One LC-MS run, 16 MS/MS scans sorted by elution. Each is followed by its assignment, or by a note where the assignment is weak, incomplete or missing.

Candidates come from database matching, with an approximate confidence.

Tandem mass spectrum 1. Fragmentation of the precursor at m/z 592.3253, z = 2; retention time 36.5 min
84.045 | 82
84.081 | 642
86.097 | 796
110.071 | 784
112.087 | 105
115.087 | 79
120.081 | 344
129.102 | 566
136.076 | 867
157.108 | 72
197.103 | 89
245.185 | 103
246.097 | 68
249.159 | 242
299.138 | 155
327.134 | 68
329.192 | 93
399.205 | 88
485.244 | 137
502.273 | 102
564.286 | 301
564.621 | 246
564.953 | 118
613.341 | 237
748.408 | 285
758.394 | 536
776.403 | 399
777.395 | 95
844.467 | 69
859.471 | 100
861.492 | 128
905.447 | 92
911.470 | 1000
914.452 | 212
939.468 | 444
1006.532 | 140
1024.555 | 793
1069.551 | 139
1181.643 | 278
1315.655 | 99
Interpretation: RQAEKYYIL, probability 0.99
Mods: none; Calculated mass: 1182.6397 Da; Error: -3.1 ppm; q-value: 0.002; Protein's organism: Homo sapiens; Precursor neutral mass: 1182.636 Da
Annotation: 245.185 -> y2, 485.244 -> b4, 613.341 -> b5, 776.403 -> b6, 939.468 -> b7, 758.394 -> b6-18, 748.408 -> a6, 911.470 -> a7, 84.045 -> Imm-E-18, 84.081 -> Imm-K-17, 86.097 -> Imm-L/I, 112.087 -> Imm-R-17, 136.076 -> Imm-Y

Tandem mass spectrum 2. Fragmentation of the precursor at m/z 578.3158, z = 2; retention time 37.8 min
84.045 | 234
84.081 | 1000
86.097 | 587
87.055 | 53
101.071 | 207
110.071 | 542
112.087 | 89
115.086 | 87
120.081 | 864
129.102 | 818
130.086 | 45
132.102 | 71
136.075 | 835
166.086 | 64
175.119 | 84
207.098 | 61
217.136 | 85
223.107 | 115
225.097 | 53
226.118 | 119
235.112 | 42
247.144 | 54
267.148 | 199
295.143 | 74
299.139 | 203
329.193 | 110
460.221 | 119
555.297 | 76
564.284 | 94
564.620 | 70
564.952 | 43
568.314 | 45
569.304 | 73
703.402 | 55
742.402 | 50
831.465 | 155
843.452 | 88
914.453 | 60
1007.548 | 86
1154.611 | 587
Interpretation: KYLKYPQCL, probability 0.90
Mods: none; Calculated mass: 1154.6158 Da; Error: +1.1 ppm; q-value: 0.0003; Protein's organism: Homo sapiens; Precursor neutral mass: 1154.617 Da
Annotation: 132.102 -> y1, 235.112 -> y2, 460.221 -> y4, 569.304 -> precursor-18^2, 568.314 -> internal YLKY, 84.045 -> Imm-Q-17, 84.081 -> Imm-K-17, 86.097 -> Imm-L/I, 101.071 -> Imm-Q, 136.075 -> Imm-Y

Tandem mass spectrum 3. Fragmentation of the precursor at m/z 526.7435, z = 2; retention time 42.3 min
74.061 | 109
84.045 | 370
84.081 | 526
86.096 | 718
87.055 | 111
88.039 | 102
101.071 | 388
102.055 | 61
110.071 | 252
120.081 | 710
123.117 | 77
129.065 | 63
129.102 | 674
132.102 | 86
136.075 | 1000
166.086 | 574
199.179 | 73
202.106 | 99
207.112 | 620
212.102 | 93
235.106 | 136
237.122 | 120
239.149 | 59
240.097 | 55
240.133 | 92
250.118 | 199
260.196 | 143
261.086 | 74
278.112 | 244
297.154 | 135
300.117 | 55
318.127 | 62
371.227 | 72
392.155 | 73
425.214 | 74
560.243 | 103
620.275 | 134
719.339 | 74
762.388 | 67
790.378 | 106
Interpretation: NYNPAQQAF, probability 0.99
Mods: none; Calculated mass: 1051.4723 Da; Error: +0.1 ppm; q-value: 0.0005; Protein's organism: Homo sapiens; Precursor neutral mass: 1051.472 Da
Annotation: 166.086 -> y1, 237.122 -> y2, 278.112 -> b2, 392.155 -> b3, 560.243 -> b5, 261.086 -> b2-17, 87.055 -> a1, 250.118 -> a2, 297.154 -> internal PAQ, 425.214 -> internal PAQQ, 84.045 -> Imm-Q-17, 101.071 -> Imm-Q, 120.081 -> Imm-F, 136.075 -> Imm-Y

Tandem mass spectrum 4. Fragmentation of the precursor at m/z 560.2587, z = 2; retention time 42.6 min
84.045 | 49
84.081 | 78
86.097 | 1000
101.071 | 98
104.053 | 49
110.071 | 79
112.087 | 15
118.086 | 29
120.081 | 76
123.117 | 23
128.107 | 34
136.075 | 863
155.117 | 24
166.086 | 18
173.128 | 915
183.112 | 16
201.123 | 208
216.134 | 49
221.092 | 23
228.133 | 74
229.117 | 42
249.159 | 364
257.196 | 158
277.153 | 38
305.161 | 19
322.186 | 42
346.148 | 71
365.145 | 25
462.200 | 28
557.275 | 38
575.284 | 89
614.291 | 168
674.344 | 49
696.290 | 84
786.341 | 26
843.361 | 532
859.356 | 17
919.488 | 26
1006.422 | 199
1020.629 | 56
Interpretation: IYGGDYERF, probability 0.99
Mods: none; Calculated mass: 1118.5033 Da; Error: -0.4 ppm; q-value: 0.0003; Precursor neutral mass: 1118.503 Da
Annotation: 166.086 -> y1, 322.186 -> y2, 614.291 -> y4, 786.341 -> y6, 843.361 -> y7, 1006.422 -> y8, 277.153 -> b2, 305.161 -> y2-17, 249.159 -> a2, 221.092 -> internal YG, 84.045 -> Imm-E-18, 86.097 -> Imm-L/I, 112.087 -> Imm-R-17, 120.081 -> Imm-F, 136.075 -> Imm-Y

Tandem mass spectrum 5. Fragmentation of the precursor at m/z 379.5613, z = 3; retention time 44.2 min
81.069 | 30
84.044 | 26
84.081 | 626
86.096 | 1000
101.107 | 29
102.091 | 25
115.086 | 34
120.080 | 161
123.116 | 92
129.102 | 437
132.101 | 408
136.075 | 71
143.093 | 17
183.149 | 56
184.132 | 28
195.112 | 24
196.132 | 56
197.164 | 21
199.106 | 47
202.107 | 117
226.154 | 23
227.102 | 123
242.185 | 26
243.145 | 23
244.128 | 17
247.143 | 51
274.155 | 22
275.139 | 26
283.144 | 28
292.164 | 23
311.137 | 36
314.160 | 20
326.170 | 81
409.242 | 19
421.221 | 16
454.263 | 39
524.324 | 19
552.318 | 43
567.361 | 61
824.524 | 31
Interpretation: KYFLKPEVL, probability 0.90
Mods: none; Calculated mass: 1135.6641 Da; Error: -1.8 ppm; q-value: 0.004; Protein's organism: Homo sapiens; Precursor neutral mass: 1135.662 Da
Annotation: 132.101 -> y1, 292.164 -> b2, 552.318 -> b4, 274.155 -> b2-18, 275.139 -> b2-17, 421.221 -> b3-18, 101.107 -> a1, 524.324 -> a4, 199.106 -> internal PE-28, 226.154 -> internal KP, 227.102 -> internal PE, 242.185 -> internal LK, 283.144 -> internal YF-28, 311.137 -> internal YF, 326.170 -> internal PEV, 454.263 -> internal KPEV, 84.044 -> Imm-E-18, 84.081 -> Imm-K-17, 86.096 -> Imm-L/I, 120.080 -> Imm-F, 136.075 -> Imm-Y

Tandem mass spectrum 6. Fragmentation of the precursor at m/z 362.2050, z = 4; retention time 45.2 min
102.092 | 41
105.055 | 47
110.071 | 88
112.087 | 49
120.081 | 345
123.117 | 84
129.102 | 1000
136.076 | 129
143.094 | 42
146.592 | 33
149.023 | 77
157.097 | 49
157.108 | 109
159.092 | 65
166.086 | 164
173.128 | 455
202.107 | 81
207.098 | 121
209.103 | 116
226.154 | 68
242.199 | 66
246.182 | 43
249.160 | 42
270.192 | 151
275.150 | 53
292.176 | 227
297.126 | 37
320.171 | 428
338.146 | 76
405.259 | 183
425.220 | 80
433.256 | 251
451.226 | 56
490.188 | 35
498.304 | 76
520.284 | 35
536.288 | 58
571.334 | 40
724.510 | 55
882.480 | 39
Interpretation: RYLSPKYIKMF, probability 0.99
Mods: none; Calculated mass: 1444.7901 Da; Error: +0.6 ppm; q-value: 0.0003; Protein's organism: Homo sapiens; Precursor neutral mass: 1444.791 Da
Annotation: 166.086 -> y1, 297.126 -> y2, 425.220 -> y3, 320.171 -> b2, 433.256 -> b3, 520.284 -> b4, 292.176 -> a2, 405.259 -> a3, 536.288 -> internal YIKM, 112.087 -> Imm-R-17, 120.081 -> Imm-F, 136.076 -> Imm-Y

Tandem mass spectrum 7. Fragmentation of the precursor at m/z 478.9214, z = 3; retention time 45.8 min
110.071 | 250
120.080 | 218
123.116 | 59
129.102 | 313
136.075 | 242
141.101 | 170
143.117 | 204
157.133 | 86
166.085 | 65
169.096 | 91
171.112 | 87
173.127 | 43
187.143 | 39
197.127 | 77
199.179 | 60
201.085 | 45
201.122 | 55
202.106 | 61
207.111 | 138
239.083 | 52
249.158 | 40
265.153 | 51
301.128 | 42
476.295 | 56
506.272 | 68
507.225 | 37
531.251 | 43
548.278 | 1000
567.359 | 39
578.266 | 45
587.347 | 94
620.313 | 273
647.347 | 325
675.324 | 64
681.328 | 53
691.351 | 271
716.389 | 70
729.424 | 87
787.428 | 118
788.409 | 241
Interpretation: RLYDVPANSMRL, probability 0.90
Mods: none; Calculated mass: 1433.7449 Da; Error: -1.8 ppm; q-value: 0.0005; Protein's organism: Homo sapiens; Precursor neutral mass: 1433.742 Da
Annotation: 506.272 -> y4, 620.313 -> y5, 691.351 -> y6, 788.409 -> y7, 548.278 -> b4, 647.347 -> b5, 531.251 -> b4-17, 141.101 -> internal PA-28, 169.096 -> internal PA, 197.127 -> internal VP, 136.075 -> Imm-Y

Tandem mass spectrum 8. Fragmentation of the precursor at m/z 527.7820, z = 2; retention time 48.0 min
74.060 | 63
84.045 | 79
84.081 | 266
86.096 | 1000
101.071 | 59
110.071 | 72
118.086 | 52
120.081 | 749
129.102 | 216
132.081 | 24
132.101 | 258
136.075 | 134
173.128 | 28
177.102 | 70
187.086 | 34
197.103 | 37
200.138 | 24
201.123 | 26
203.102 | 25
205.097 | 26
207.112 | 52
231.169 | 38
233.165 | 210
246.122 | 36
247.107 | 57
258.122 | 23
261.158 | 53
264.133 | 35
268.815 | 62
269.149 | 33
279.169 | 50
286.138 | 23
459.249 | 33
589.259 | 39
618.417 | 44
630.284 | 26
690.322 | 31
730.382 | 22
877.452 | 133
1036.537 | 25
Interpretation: QYAKDIGFI, probability 0.70
Precursor neutral mass: 1053.549 Da
Annotation: 132.101 -> y1, 279.169 -> y2, 261.158 -> y2-18, 589.259 -> b5-17, 101.071 -> a1, 264.133 -> a2, 177.102 -> internal GF-28, 200.138 -> internal AK, 205.097 -> internal GF, 286.138 -> internal DIG, 84.045 -> Imm-Q-17, 84.081 -> Imm-K-17, 86.096 -> Imm-L/I, 120.081 -> Imm-F, 136.075 -> Imm-Y

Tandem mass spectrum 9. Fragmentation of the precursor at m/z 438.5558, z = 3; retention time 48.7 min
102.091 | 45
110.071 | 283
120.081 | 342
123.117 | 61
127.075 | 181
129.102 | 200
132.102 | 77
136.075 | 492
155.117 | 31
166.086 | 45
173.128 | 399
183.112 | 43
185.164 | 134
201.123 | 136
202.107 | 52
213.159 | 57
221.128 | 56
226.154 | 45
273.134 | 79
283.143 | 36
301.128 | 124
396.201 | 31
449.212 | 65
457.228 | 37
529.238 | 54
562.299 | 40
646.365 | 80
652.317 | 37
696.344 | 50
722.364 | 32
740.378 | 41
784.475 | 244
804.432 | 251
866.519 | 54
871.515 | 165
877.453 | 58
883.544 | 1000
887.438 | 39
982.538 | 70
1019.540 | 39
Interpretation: HYLDKTFYNL, probability 0.90
Mods: none; Calculated mass: 1312.6452 Da; Error: +0.3 ppm; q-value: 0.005; Protein's organism: Homo sapiens; Precursor neutral mass: 1312.646 Da
Annotation: 132.102 -> y1, 301.128 -> b2, 529.238 -> b4, 396.201 -> b3-18, 740.378 -> b6-18, 887.438 -> b7-18, 273.134 -> a2, 110.071 -> Imm-H, 120.081 -> Imm-F, 136.075 -> Imm-Y

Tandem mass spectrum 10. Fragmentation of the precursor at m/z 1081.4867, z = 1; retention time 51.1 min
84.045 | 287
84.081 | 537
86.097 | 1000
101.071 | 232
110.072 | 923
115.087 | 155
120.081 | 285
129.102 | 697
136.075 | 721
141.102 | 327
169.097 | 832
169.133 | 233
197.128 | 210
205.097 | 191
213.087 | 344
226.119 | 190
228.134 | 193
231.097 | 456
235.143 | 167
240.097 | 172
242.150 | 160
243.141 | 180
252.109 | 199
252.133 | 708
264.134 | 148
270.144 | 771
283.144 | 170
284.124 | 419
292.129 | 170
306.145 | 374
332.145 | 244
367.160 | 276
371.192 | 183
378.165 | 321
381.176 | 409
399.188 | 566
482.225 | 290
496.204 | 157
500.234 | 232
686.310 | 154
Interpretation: VYDPATETW, probability 0.90
Mods: none; Calculated mass: 1080.4764 Da; Error: +2.8 ppm; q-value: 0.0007; Protein's organism: Homo sapiens; Precursor neutral mass: 1080.479 Da
Annotation: 205.097 -> y1, 306.145 -> y2, 378.165 -> b3, 686.310 -> y6-18, 235.143 -> a2, 84.045 -> Imm-E-18, 136.075 -> Imm-Y

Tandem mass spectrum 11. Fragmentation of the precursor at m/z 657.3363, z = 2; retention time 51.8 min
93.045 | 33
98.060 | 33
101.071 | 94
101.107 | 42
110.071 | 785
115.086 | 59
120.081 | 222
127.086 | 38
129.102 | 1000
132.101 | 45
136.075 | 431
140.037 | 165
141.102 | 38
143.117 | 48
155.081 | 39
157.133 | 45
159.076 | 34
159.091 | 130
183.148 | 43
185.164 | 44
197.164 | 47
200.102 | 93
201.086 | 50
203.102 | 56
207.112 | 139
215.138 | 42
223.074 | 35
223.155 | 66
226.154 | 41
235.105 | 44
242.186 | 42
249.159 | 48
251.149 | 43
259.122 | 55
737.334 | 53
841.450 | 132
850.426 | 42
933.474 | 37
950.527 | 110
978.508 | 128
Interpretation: KLWDINAHITC, probability 0.90
Mods: none; Calculated mass: 1312.6598 Da; Error: -1.3 ppm; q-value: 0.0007; Protein's organism: Homo sapiens; Precursor neutral mass: 1312.658 Da
Annotation: 223.074 -> y2, 242.186 -> b2, 841.450 -> b7, 978.508 -> b8, 101.107 -> a1, 950.527 -> a8, 110.071 -> Imm-H, 159.091 -> Imm-W

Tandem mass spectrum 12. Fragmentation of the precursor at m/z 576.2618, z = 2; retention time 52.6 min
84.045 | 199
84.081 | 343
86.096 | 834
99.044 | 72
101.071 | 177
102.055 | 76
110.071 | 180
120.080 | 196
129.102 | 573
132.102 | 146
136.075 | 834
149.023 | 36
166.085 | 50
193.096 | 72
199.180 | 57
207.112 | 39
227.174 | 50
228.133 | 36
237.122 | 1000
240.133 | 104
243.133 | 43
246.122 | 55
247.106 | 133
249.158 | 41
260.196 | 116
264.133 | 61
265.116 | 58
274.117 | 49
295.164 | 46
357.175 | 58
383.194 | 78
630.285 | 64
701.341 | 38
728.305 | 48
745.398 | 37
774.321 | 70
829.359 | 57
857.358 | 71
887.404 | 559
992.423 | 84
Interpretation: TYGERFCYL, probability 0.99
Mods: none; Calculated mass: 1150.5117 Da; Error: -2.3 ppm; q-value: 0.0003; Protein's organism: Homo sapiens; Precursor neutral mass: 1150.509 Da
Annotation: 132.102 -> y1, 295.164 -> y2, 701.341 -> y5, 887.404 -> y7, 265.116 -> b2, 857.358 -> b7, 247.106 -> b2-18, 237.122 -> a2, 829.359 -> a7, 84.045 -> Imm-E-18, 86.096 -> Imm-L/I, 102.055 -> Imm-E, 120.080 -> Imm-F, 136.075 -> Imm-Y

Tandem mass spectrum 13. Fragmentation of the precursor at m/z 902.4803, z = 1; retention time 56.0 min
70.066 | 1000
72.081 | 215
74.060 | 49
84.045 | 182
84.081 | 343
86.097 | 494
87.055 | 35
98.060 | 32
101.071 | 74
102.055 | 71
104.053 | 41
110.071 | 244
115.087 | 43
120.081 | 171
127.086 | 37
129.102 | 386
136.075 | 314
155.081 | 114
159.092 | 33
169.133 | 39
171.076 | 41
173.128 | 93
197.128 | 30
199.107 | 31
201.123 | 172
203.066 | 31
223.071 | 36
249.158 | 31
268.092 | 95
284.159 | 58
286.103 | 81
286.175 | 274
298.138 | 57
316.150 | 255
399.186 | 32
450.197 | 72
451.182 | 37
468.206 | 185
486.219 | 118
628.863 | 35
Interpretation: SLDSTIPGI, probability 0.90
Mods: none; Calculated mass: 901.4757 Da; Error: -2.9 ppm; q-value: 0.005; Protein's organism: Homo sapiens; Precursor neutral mass: 901.473 Da
Annotation: 286.175 -> y3, 201.123 -> b2, 316.150 -> b3, 486.219 -> b5-18, 173.128 -> a2, 127.086 -> internal PG-28, 155.081 -> internal PG, 203.066 -> internal DS, 70.066 -> Imm-P, 74.060 -> Imm-T, 86.097 -> Imm-L/I

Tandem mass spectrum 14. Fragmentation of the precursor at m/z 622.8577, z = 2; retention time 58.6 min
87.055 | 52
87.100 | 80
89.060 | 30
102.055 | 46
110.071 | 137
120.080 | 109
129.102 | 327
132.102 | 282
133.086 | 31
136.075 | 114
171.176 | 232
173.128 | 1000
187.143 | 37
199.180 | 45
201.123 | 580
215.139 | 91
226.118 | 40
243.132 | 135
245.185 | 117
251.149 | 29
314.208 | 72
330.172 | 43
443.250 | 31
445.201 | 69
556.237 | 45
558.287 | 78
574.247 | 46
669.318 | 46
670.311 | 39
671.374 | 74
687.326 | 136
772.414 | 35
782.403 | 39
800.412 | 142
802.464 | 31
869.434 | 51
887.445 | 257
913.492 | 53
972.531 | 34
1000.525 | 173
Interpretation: SLLESNKDLLL, probability 0.99
Mods: none; Calculated mass: 1243.7024 Da; Error: -1.2 ppm; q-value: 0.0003; Protein's organism: Homo sapiens; Precursor neutral mass: 1243.701 Da
Annotation: 132.102 -> y1, 245.185 -> y2, 802.464 -> y7, 201.123 -> b2, 314.208 -> b3, 443.250 -> b4, 772.414 -> b7, 887.445 -> b8, 1000.525 -> b9, 913.492 -> y8-18, 869.434 -> b8-18, 173.128 -> a2, 972.531 -> a9, 215.139 -> internal LE-28, 243.132 -> internal LE, 445.201 -> internal SNKD, 87.055 -> Imm-N, 102.055 -> Imm-E

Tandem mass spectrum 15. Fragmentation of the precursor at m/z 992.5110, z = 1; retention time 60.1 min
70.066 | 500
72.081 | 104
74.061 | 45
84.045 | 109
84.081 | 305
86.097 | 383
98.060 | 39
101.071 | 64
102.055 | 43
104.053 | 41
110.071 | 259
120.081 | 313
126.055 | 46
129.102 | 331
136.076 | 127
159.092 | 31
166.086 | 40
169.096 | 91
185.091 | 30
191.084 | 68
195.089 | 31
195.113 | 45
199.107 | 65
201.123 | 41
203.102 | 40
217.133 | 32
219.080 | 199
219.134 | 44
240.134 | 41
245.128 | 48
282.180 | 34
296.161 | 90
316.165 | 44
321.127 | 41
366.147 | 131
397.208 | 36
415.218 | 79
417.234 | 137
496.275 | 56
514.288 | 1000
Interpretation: SMFLPPTTV, probability 0.99
Mods: none; Calculated mass: 991.5049 Da; Error: -1.1 ppm; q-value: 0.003; Protein's organism: Homo sapiens; Precursor neutral mass: 991.504 Da
Annotation: 219.134 -> y2, 417.234 -> y4, 514.288 -> y5, 219.080 -> b2, 366.147 -> b3, 201.123 -> y2-18, 496.275 -> y5-18, 191.084 -> a2, 185.091 -> internal TT-18, 195.113 -> internal PP, 199.107 -> internal PT, 203.102 -> internal TT, 296.161 -> internal PPT, 397.208 -> internal PPTT, 70.066 -> Imm-P, 72.081 -> Imm-V, 74.061 -> Imm-T, 86.097 -> Imm-L/I, 104.053 -> Imm-M, 120.081 -> Imm-F

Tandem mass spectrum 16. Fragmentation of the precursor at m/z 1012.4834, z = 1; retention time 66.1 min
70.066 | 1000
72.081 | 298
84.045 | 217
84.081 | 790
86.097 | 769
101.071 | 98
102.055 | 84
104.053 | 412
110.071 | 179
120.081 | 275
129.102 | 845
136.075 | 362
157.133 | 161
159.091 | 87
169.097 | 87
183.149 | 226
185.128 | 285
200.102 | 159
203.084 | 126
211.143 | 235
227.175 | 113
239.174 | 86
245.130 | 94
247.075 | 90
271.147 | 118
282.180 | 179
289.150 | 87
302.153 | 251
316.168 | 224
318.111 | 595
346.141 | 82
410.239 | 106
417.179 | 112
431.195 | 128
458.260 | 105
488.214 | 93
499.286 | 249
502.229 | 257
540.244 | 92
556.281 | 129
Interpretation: ALMADMVYV, probability 0.90
Mods: none; Calculated mass: 1011.4769 Da; Error: -0.8 ppm; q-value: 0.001; Protein's organism: Homo sapiens; Precursor neutral mass: 1011.476 Da
Annotation: 185.128 -> b2, 316.168 -> b3, 502.229 -> b5, 157.133 -> a2, 318.111 -> internal MAD, 346.141 -> internal DMV, 417.179 -> internal ADMV, 431.195 -> internal LMAD, 72.081 -> Imm-V, 86.097 -> Imm-L/I, 104.053 -> Imm-M, 136.075 -> Imm-Y

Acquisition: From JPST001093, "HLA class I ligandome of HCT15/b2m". The sample originates from Homo sapiens. Immunopeptidomics study profiling the HLA class I ligandome (peptides presented by HLA class I) of the colorectal cancer cell line HCT15 carrying beta-2-microglobulin (HCT15/b2m). HLA class I complexes were immunoprecipitated with the W6/32 antibody and the eluted peptides analysed by LC-MS/MS; a single run is deposited. HLA class I complexes immunoprecipitated from cells with W6/32 antibody; bound peptides eluted and analysed by LC-MS/MS on a Q Exactive. Digestion enzyme: none used. Spectra were acquired on Q Exactive.